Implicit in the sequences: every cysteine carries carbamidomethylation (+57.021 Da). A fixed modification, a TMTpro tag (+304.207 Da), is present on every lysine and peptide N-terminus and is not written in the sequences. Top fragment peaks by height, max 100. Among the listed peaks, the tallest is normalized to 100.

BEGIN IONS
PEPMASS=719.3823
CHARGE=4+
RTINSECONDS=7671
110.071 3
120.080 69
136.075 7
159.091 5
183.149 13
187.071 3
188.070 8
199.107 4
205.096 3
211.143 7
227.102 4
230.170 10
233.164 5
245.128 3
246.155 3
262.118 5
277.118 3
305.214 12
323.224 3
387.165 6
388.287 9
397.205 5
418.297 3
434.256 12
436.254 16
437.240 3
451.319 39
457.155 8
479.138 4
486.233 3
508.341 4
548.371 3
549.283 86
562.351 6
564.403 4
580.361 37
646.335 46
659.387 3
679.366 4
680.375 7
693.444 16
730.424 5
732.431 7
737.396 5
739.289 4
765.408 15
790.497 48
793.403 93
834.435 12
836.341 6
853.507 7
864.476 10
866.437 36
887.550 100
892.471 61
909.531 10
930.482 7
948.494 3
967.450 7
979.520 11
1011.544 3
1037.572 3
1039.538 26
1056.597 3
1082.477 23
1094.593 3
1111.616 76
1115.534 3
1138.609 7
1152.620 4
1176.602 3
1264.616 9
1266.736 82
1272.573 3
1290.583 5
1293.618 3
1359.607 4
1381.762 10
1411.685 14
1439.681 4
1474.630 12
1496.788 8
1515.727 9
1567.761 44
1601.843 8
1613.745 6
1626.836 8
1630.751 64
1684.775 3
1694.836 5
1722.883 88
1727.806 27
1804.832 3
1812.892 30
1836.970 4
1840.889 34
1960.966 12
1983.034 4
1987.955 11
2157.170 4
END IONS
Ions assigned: 120.080 = F immonium, 183.149 = int IP-CO, 211.143 = int IP, 245.128 = int PF, 305.214 = cleaved tag, 434.256 = b1, 437.240 = int PPIE, 451.319 = y1, 479.138 = int PE[Cation:Na]DD, 549.283 = b2, 562.351 = y2-H2O, 580.361 = y2, 646.335 = b3, 693.444 = y3, 765.408 = a4, 790.497 = y4, 793.403 = b4, 864.476 = a5, 887.550 = y5, 892.471 = b5, 1011.544 = a6, 1039.538 = b6, 1152.620 = b7, 1515.727 = b10, 1630.751 = b11, 1722.883 = y12, 1727.806 = b12, 1812.892 = a13, 1840.889 = b13, 1983.034 = y14, 1987.955 = b14
Candidate: EDPFVFIPEDDPLFPPIEK with a sodium ion in place of a proton (+21.982 Da) (unlocalised)
Conf.: fairly high, 90%
Protein match: RNA cytosine C(5)-methyltransferase NSUN2 (Nsun2, Q1HFZ0)
Position in protein: 516-534
Measured neutral mass: 2873.500 Da

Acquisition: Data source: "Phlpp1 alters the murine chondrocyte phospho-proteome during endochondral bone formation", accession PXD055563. Source species: Mus musculus. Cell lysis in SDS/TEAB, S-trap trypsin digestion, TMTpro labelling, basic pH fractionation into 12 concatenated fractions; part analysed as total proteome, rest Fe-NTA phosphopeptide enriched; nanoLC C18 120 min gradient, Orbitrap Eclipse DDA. Sample conditions: material: chondrocytes; extract: total protein (unenriched); fraction: 10. The sample was digested using trypsin.